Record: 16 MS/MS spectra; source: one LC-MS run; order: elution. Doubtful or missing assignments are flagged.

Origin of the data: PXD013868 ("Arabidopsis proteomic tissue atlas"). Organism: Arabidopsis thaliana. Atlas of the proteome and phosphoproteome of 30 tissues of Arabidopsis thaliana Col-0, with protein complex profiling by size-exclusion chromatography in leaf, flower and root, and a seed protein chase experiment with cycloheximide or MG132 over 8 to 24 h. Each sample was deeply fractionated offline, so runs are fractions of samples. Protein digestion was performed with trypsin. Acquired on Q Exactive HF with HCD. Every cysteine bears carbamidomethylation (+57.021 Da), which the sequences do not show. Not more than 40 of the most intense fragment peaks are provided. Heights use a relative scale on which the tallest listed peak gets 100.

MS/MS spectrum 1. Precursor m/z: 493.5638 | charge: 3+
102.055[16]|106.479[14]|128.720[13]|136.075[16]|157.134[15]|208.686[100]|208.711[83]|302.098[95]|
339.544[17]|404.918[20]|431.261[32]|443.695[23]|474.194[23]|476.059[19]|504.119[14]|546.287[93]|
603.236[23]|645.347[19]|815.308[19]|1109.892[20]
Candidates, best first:
1) SRDDEETVDGQVK picked at isotope +1 (0.90)
Order taken from the database: S1-D4, E6-V8, G10-K13
Ions assigned:
431.261,y4
546.287,y5 +D
474.194,b4
603.236,b5 +E
815.308,b7-18
102.055,imm(E)

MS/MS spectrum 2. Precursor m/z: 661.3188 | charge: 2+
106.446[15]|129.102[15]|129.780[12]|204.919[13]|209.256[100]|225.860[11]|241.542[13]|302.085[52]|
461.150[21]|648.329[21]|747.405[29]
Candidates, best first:
1) SDEEIVSEERK picked at isotope +1 (0.90)
Order taken from the database: S1-E4, S7-K11
Ions assigned:
648.329,y5
747.405,y6 +V
461.150,b4
129.102,y1-18

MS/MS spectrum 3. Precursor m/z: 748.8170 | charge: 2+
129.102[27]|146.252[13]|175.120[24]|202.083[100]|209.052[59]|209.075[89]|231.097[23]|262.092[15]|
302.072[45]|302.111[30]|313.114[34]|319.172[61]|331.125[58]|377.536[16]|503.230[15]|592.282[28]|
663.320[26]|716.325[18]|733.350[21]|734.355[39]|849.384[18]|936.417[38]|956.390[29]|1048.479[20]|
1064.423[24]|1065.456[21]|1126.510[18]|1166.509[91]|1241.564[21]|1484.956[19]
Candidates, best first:
1) NSETESDAAAW(ox)GSR (0.75)
2) something unlisted (0.25)
Ions assigned:
175.120,y1 +R
319.172,y3 +GS
592.282,y5 +AW(ox)
663.320,y6 +A
734.355,y7 +A
849.384,y8 +D
936.417,y9 +S
1065.456,y10 +E
1166.509,y11 +T
202.083,b2 +NS
331.125,b3 +E
503.230,y4-18
313.114,b3-18
231.097,internal ET

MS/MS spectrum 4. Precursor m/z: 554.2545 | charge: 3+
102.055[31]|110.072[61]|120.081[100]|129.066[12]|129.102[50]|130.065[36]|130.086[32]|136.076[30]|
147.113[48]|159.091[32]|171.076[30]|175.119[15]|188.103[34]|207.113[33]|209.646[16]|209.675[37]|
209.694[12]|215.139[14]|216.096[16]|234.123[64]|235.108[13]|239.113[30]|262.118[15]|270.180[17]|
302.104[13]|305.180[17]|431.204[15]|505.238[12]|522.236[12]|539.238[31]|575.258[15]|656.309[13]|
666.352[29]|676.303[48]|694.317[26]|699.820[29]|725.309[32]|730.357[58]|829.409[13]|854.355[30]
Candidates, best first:
1) NTQDGWEVGELHM(ox)K picked at isotope +1 (0.80)
2) something unlisted (0.20)
Ions assigned:
147.113,y1 +K
431.204,y3 +HM(ox)
730.357,y6 +GEL
829.409,y7 +V
216.096,b2 +NT
129.102,y1-18
130.086,y1-17
656.309,y5-17
666.352,y6-64
188.103,a2
102.055,imm(E)
110.072,imm(H)
159.091,imm(W)

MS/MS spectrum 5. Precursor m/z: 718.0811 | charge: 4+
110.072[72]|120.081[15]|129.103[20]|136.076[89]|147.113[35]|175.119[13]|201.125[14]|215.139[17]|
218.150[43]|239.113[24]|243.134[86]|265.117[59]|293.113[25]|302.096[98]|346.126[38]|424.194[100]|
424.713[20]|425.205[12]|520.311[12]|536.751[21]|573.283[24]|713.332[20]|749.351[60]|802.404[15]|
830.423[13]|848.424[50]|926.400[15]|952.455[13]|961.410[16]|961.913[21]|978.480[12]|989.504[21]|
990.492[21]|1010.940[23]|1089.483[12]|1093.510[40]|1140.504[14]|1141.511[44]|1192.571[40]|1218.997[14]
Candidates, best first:
1) HTGQPLDVVANNM(ox)DRDHFMTPEEAK picked at isotope +1 (0.70)
2) HTGQPLDVVANNMDRDHFM(ox)TPEEAK picked at isotope +1 (0.20)
Positional isomers that this scan does not fully resolve.
Ions assigned for the leading candidate:
147.113,y1 +K
218.150,y2 +A
573.283,y5 +PEE
952.455,y8 +FMT
1089.483,y9 +H
961.410,y16^2
1010.940,y17^2 +V
239.113,b2 +HT
424.194,b4 +GQ
749.351,b7 +PLD
848.424,b8 +V
424.713,b8^2
129.103,y1-18
201.125,y2-17
536.751,y9-17^2
830.423,b8-18
713.332,precursor-18^4
110.072,imm(H)
120.081,imm(F)
961.913,y16^2 M+1

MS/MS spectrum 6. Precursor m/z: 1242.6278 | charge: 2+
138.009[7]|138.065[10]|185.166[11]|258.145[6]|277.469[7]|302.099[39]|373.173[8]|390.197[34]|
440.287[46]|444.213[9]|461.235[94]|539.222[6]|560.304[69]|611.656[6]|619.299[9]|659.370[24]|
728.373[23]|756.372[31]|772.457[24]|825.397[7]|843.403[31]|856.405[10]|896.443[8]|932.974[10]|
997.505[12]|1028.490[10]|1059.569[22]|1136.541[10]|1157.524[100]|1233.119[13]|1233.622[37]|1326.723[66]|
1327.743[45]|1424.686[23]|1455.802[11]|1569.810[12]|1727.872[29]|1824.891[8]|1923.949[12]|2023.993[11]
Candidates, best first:
1) IVYDAGHSANEPGISAELVVANEK picked at isotope +1 (0.99)
Order taken from the database: I1-G6, P12-I14, S15-E17, N22-K24
Ions assigned:
390.197,y3 +NEK
461.235,y4 +A
560.304,y5 +V
659.370,y6 +V
772.457,y7 +L
1059.569,y10 +SAE
1326.723,y13 +PGI
1569.810,y15 +NE
1727.872,y17 +SA
932.974,y18^2 +H
619.299,b6
756.372,b7 +H
843.403,b8 +S
1028.490,b10 +AN
1157.524,b11 +E
1424.686,b14 +PGI
856.405,b17^2 +SAE
1824.891,b18 +L
1923.949,b19 +V
258.145,y2-18
373.173,y3-17
444.213,y4-17
825.397,b8-18
896.443,b9-18
185.166,a2
728.373,a7
1233.119,precursor-18^2
1233.622,precursor-17^2

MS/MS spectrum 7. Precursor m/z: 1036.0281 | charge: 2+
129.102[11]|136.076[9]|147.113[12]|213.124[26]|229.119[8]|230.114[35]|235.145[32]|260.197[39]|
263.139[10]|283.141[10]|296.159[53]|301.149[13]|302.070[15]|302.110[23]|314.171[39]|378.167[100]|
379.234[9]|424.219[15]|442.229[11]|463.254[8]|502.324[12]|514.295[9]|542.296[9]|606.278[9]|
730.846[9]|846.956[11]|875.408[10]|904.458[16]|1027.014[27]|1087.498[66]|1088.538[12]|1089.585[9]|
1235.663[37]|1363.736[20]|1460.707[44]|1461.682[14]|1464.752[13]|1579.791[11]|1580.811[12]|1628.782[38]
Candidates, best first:
1) VYDIDTQFQNSKEELLK picked at isotope +1 (0.99)
Order taken from the database: V1-Y2, T6-Q7, F8-E13, E14-L15
Ions assigned:
147.113,y1 +K
260.197,y2 +L
502.324,y4 +EL
1235.663,y10
1579.791,y13 +DTQ
904.458,y15^2 +DI
263.139,b2 +VY
378.167,b3 +D
606.278,b5 +ID
129.102,y1-18
235.145,a2
1027.014,precursor-17^2
229.119,internal DI
230.114,internal TQ
136.076,imm(Y)

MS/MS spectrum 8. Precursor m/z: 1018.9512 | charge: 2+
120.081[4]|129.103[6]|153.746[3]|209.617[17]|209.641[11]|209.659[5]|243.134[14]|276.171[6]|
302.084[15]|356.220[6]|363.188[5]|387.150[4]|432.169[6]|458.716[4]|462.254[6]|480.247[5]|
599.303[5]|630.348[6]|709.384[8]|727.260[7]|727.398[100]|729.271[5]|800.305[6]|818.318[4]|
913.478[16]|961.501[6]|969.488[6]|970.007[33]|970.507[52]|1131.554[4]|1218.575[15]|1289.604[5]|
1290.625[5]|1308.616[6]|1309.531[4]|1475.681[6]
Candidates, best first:
1) SDSAAEDAASSMWPPAVDTK picked at isotope +1 (0.99)
Order taken from the database: S1-A5, D7-A8, S11-M12, P15-A16, D18-K20
Ions assigned:
363.188,y3 +DTK
462.254,y4 +V
630.348,y6 +PA
727.398,y7 +P
913.478,y8 +W
1131.554,y10 +SM
1218.575,y11 +S
1289.604,y12 +A
1475.681,y14 +DA
432.169,b5
818.318,b9
129.103,y1-18
709.384,y7-18
729.271,b8-18
800.305,b9-18
387.150,internal AAED
480.247,internal PPAVD

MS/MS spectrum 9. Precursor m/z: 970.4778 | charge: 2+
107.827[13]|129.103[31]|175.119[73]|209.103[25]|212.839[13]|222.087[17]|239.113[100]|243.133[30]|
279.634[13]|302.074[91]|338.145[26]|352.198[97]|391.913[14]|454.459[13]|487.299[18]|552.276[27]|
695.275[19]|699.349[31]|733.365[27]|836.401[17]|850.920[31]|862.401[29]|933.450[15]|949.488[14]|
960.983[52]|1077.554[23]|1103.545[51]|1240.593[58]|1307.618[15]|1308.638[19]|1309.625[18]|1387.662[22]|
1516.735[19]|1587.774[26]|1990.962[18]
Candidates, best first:
1) THLAEFHQIEGLICDR picked at isotope +1 (0.98)
Protein's organism: Arabidopsis thaliana | Order taken from the database: T1-H2, Q8-I9, G11-D15
Ions assigned:
175.119,y1 +R
733.365,y6
862.401,y7 +E
1103.545,y9 +QI
1240.593,y10 +H
1387.662,y11 +F
1516.735,y12 +E
1587.774,y13 +A
850.920,y14^2 +L
239.113,b2 +TH
352.198,b3 +L
552.276,b5 +AE
699.349,b6 +F
836.401,b7 +H
1077.554,b9 +QI
960.983,precursor-18^2
243.133,internal IE

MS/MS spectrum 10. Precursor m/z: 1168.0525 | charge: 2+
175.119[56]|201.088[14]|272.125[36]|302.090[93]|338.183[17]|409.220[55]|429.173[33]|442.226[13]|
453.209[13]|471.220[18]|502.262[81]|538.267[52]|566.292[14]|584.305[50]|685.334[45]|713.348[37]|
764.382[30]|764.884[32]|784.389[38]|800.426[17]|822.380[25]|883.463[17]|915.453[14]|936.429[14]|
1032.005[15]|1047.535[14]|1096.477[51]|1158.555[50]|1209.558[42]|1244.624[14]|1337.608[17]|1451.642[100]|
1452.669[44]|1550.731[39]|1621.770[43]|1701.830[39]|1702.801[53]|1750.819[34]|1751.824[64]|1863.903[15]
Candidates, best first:
1) EAAAQLEAVNQLCNHFEAYR picked at isotope +1 (0.99)
Order taken from the database: E1-A2, A4-Q5
Ions assigned:
175.119,y1 +R
338.183,y2 +Y
409.220,y3 +A
538.267,y4 +E
685.334,y5 +F
822.380,y6 +H
936.429,y7 +N
1096.477,y8 +C
1209.558,y9 +L
1337.608,y10 +Q
1451.642,y11 +N
1550.731,y12 +V
1621.770,y13 +A
1750.819,y14 +E
1863.903,y15 +L
1032.005,y17^2 +AQ
201.088,b2 +EA
272.125,b3 +A
471.220,b5 +AQ
584.305,b6 +L
713.348,b7 +E
784.389,b8 +A
883.463,b9 +V
453.209,b5-18
566.292,b6-18
1158.555,precursor-18^2
1751.824,y14 M+1

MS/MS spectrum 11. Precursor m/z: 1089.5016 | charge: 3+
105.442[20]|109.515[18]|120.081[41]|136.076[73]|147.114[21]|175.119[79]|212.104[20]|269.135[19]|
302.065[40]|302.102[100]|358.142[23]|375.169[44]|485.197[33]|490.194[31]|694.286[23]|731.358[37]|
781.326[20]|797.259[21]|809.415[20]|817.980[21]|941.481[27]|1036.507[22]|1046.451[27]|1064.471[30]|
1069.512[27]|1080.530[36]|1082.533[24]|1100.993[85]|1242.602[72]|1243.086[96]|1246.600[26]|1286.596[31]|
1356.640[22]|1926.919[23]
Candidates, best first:
1) NPYDGFSPSVPSGENLTFGTDNFIEM(ox)EKR picked at isotope +2 (0.50)
2) NPYDGFSPSVPSGEN(deam)LTFGTDNFIEM(ox)EKR picked at isotope +1 (0.35)
A deamidated peptide is hard to tell from a heavier isotope of the unmodified one.
Ions assigned for the leading candidate:
175.119,y1 +R
1082.533,y8
1242.602,y22^2
212.104,b2 +NP
375.169,b3 +Y
490.194,b4 +D
694.286,b6 +GF
1064.471,b10
358.142,b3-17
1046.451,b10-18
485.197,internal PSGEN
120.081,imm(F)
136.076,imm(Y)

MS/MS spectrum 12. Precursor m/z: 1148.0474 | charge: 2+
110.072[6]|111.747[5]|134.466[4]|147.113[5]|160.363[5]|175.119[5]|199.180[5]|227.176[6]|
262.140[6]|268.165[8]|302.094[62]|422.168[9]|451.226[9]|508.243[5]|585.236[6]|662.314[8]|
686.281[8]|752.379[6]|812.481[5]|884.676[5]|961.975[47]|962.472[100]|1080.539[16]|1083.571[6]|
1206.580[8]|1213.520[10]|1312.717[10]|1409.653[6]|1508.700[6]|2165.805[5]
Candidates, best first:
1) DVVHGMLSQMDPALLTYCDK picked at isotope +2 (0.90)
Order taken from the database: D1-H4, M6-L7, S8-D11, P12-L15
Ions assigned:
147.113,y1 +K
262.140,y2 +D
422.168,y3 +C
585.236,y4 +Y
686.281,y5 +T
1080.539,y9
451.226,b4
508.243,b5 +G
752.379,b7 +ML
1213.520,b11
110.072,imm(H)

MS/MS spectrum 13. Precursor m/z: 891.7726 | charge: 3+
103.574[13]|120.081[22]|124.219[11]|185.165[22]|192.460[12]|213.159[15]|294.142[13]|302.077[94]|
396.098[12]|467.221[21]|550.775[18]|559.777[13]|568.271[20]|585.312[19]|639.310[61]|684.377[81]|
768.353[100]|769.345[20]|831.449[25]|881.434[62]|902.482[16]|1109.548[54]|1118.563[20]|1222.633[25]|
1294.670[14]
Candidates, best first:
1) RSNGAVVFASETCALDLIEATYER picked at isotope +1 (0.99)
Order taken from the database: R1-V6, S10-E11, T12-A14, D16-L17, Y22-R24
Ions assigned:
467.221,y3 +YER
568.271,y4 +T
639.310,y5 +A
768.353,y6 +E
881.434,y7 +I
1109.548,y9 +DL
1222.633,y10 +L
585.312,b6
684.377,b7 +V
831.449,b8 +F
902.482,b9 +A
1118.563,b11 +SE
559.777,b11^2
550.775,b11-18^2
120.081,imm(F)

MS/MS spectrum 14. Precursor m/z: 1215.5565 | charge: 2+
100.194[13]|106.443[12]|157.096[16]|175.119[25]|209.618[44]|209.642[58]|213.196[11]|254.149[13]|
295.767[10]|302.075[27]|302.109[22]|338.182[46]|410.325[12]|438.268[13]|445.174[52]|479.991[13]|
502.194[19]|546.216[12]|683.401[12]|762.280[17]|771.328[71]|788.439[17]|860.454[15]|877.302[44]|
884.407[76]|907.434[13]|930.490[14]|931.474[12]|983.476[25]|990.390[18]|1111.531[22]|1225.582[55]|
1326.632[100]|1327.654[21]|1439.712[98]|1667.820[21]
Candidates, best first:
1) SPMEGMEDILTNQVICCIYR picked at isotope +1 (0.99)
Order taken from the database: S1-E4, M6-E7, C16-I18
Ions assigned:
175.119,y1 +R
338.182,y2 +Y
771.328,y5 +CCI
884.407,y6 +I
983.476,y7 +V
1111.531,y8 +Q
1225.582,y9 +N
1326.632,y10 +T
1439.712,y11 +L
1667.820,y13 +DI
445.174,b4
502.194,b5 +G
762.280,b7 +ME
877.302,b8 +D
990.390,b9 +I
157.096,a2

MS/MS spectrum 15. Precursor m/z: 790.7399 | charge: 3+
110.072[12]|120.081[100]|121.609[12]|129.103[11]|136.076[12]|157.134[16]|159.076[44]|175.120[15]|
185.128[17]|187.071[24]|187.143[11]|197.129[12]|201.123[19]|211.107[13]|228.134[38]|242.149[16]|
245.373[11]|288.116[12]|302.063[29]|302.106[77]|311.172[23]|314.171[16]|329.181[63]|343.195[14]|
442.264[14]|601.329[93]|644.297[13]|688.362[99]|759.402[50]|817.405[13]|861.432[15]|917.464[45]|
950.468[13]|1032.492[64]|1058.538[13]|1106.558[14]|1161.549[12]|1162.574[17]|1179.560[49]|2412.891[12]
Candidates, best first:
1) LNTIYETLQLFDGTASPTVER picked at isotope +2 (0.98)
Order taken from the database: L1-N2, Y5-L10, G13-T14, P17-E20
Ions assigned:
175.120,y1 +R
601.329,y5
688.362,y6 +S
759.402,y7 +A
917.464,y9 +GT
1032.492,y10 +D
1179.560,y11 +F
228.134,b2 +LN
329.181,b3 +T
442.264,b4 +I
1161.549,y11-18
211.107,b2-17
311.172,b3-18
817.405,b7-18
159.076,internal GT
201.123,internal TV
242.149,internal LQ
343.195,internal TLQ
120.081,imm(F)
136.076,imm(Y)

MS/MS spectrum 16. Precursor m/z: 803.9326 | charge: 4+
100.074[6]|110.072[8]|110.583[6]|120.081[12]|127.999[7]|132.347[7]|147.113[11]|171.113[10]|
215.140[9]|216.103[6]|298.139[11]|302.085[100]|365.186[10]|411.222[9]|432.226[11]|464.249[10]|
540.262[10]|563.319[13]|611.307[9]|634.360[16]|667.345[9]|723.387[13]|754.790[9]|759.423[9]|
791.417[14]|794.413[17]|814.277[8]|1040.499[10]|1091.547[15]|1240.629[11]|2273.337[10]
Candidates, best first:
1) YKGFQVAPAELEALLIGHPDITDVAVVAM(ox)K picked at isotope +1 (0.90)
Order taken from the database: Y1-V6, P8-E10, L11-E12, A13-L15, I16-V24, A28-M29
Ions assigned:
147.113,y1 +K
365.186,y3 +AM(ox)
464.249,y4 +V
563.319,y5 +V
634.360,y6 +A
791.417,y15^2
723.387,b6
794.413,b7 +A
1091.547,b10 +PAE
667.345,b12^2 +LE
759.423,y15-64^2
298.139,internal PAE
411.222,internal PAEL
432.226,internal GFQV
540.262,internal PAELE
611.307,internal PAELEA
110.072,imm(H)
120.081,imm(F)